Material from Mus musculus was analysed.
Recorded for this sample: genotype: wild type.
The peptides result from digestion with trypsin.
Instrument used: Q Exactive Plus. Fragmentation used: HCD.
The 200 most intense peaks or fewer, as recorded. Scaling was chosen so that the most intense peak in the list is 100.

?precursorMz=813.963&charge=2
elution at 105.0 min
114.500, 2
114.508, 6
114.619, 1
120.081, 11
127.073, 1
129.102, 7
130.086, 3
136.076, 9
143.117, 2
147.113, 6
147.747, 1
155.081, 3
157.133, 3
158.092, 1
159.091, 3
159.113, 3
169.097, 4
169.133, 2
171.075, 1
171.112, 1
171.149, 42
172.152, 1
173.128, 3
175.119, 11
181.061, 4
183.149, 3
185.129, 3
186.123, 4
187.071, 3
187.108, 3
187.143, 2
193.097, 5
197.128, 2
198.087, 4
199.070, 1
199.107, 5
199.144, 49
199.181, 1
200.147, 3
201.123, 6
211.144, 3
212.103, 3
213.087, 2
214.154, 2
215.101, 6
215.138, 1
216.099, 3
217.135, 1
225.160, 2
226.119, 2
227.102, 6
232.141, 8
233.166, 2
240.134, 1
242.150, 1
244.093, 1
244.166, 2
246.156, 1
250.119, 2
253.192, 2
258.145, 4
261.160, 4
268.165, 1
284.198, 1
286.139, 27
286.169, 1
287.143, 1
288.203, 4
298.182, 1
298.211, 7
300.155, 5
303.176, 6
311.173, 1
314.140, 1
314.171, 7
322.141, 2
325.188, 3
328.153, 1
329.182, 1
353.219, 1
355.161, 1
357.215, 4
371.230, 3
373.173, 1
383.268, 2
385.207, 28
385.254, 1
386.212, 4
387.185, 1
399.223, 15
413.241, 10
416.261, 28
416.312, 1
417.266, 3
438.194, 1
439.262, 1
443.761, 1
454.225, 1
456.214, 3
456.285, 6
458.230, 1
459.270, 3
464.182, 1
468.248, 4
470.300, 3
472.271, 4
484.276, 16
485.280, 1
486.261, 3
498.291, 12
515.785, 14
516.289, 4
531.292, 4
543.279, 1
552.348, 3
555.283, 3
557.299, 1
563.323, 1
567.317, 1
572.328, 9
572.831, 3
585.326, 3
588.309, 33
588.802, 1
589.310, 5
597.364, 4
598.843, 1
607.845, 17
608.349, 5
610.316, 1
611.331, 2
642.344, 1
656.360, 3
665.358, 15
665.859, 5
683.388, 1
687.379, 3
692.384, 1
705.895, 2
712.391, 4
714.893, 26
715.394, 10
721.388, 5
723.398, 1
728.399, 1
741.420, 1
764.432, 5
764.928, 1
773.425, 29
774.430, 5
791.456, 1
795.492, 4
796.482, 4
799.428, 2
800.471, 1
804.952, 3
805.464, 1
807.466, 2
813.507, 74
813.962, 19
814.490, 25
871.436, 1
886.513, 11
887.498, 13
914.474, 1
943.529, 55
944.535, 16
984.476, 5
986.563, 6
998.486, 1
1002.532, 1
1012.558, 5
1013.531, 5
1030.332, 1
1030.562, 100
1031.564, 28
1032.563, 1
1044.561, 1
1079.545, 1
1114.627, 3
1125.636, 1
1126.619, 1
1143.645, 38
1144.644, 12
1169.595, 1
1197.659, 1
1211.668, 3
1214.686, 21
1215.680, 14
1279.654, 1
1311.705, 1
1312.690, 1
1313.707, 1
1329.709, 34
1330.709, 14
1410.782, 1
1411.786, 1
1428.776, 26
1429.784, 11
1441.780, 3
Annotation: 175.119 y1, 232.141 y2, 303.176 y3, 416.261 y4, 531.292 y5, 588.309 y6, 773.425 y7, 886.513 y8, 443.761 y8(2+), 943.529 y9, 472.271 y9(2+), 1030.562 y10, 515.785 y10(2+), 1143.645 y11, 572.328 y11(2+), 1214.686 y12, 607.845 y12(2+), 1329.709 y13, 665.358 y13(2+), 1428.776 y14, 714.893 y14(2+), 764.432 y15(2+), 199.144 b2, 298.211 b3, 413.241 b4, 484.276 b5, 597.364 b6, 1211.668 b12, 158.092 y1-NH3, 1012.558 y10-H2O, 1013.531 y10-NH3, 1125.636 y11-H2O, 1126.619 y11-NH3, 563.323 y11-H2O(2+), 1197.659 y12-NH3, 598.843 y12-H2O(2+), 1311.705 y13-H2O, 1312.690 y13-NH3, 723.398 b8-H2O, 171.149 a2, 804.952 precursor-H2O(2+), 813.962 precursor(2+), 143.117 int GL-CO, 157.133 int AL-CO, 171.112 int GL, 173.128 int LS-CO, 185.129 int AL, 187.071 int DA, 187.108 int VD-CO, 201.123 int LS, 215.101 int VD, 240.134 int LSG-H2O, 242.150 int LAG, 258.145 int LSG, 286.139 int VDA, 300.155 int DAL, 314.171 int VVD, 329.182 int ALSG, 371.230 int LSGL, 385.207 int VVDA, 387.185 int DALS, 399.223 int VDAL, 172.152 a2 M+1, 200.147 b2 M+1, 287.143 int VDA M+1, 386.212 int VVDA M+1, 417.266 y4 M+1, 485.280 b5 M+1, 516.289 y10(2+) M+1, 572.831 y11(2+) M+1, 589.310 y6 M+1, 608.349 y12(2+) M+1, 665.859 y13(2+) M+1, 715.394 y14(2+) M+1, 764.928 y15(2+) M+1, 774.430 y7 M+1, 944.535 y9 M+1, 1031.564 y10 M+1, 1032.563 y10 M+2, 1144.644 y11 M+1, 1215.680 y12 M+1, 1330.709 y13 M+1, 1429.784 y14 M+1
Candidates:
1. VVVDALSGLK(+57.02)GDLAGR (prob. 90%)
Mods: carbamidomethylation on K10; Monoisotopic mass: 1625.9101 Da; Intensity explained: 70%; Bonds covered: 15 of 15; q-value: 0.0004; Protein match: Creatine kinase U-type, mitochondrial (Ckmt1, P30275); Residues: 191-206; Organism: Mus musculus